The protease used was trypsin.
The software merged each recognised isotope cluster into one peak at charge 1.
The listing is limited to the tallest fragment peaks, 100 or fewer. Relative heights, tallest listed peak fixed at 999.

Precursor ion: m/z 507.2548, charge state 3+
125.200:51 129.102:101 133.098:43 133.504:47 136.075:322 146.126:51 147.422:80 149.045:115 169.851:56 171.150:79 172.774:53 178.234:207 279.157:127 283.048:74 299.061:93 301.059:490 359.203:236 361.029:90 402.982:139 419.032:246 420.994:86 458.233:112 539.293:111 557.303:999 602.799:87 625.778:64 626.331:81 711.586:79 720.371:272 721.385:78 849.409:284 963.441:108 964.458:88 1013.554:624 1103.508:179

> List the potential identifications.
1) VRSDVYENPTPSR	99%

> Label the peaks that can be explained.
y3 (359.20), b4 (458.23), b5 (557.30), b5++ (279.16), b6 (720.37), b7 (849.41), b8 (963.44), b5-H2O (539.29), immonium Y (136.08)

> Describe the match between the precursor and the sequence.
The deviation from the calculated m/z of 507.2548 is -0.1 ppm.